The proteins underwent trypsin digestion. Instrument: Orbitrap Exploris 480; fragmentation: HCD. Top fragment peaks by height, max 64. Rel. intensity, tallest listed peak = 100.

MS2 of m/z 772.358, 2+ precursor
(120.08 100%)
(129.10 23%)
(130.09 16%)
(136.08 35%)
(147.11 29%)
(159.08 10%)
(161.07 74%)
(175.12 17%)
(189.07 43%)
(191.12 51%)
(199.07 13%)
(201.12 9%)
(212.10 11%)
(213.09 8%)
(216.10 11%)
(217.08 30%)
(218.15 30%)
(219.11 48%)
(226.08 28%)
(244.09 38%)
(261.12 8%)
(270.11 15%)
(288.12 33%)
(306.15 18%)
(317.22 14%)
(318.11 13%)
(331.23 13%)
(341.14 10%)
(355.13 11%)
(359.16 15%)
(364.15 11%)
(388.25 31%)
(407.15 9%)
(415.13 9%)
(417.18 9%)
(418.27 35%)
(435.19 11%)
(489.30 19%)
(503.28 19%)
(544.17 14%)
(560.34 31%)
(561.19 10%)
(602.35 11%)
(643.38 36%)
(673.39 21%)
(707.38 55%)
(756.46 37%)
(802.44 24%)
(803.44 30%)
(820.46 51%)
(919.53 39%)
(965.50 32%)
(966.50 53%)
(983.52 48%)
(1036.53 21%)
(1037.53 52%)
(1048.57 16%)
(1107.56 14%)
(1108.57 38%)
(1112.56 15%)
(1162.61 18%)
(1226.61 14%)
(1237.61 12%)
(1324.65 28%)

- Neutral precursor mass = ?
  Neutral mass: 1542.701 Da; formula: (m/z − 1.00728) × 2.

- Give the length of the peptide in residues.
  A total of 14 residues.

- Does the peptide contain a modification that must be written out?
  Affirmative: oxidation on M8.

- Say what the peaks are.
  161.07: a2, 707.38: y7, 966.50: y9-NH3, 820.46: y8, 983.52: y9, 189.07: b2, 919.53: y9-CH4SO, 244.09: internal EN, 756.46: y8-CH4SO, 643.38: y7-CH4SO, 418.27: y4, 136.08: imm Y, 560.34: y6, 803.44: y8-NH3, 218.15: y2, 147.11: y1, 226.08: internal EN-H2O, 129.10: y1-H2O, 489.30: y5, 1162.61: y11-CH4SO, 130.09: y1-NH3, 1048.57: y10-CH4SO, 1112.56: y10, 1226.61: y11, 544.17: b5-NH3, 331.23: y3, 318.11: b3, 216.10: internal EN-CO, 159.08: internal AS, 201.12: y2-NH3, 415.13: b4-NH3, 261.12: internal IM[+15.9949]

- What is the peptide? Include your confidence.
  GMENEYIM[+15.9949]AASLAK
How sure: 99%
Alternatives: none found

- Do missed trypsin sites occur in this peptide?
  Missed sites: 0.

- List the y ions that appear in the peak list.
  y1, y2, y3, y4, y5, y6, y7, y8, y9, y10 and y11.

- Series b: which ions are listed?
  b2 and b3.